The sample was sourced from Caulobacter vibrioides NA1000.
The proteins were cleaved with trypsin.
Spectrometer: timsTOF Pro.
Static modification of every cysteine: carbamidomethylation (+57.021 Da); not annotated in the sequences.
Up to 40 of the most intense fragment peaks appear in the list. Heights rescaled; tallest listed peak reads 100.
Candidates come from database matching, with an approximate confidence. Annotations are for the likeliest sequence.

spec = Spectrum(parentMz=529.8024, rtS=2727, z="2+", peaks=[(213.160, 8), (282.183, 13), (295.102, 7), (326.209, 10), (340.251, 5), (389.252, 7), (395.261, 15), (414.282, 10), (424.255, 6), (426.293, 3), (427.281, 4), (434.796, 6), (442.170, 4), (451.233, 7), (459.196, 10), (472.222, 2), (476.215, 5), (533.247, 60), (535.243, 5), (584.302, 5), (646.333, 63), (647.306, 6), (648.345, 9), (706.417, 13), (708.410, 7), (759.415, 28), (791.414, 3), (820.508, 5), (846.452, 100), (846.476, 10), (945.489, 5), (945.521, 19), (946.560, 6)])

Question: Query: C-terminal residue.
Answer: Arginine, written R.

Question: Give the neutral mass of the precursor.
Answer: 1057.590 Da, the result of (m/z minus 1.00728) times 2.

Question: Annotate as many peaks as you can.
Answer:
846.452	y7
646.333	y5
533.247	y4
759.415	y6
945.521	y8
395.261	b4-H2O
282.183	b3-H2O
459.196	y3-NH3
213.160	b2
472.222	int LGWD

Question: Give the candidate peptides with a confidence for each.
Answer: LVSLLGWDR (confident)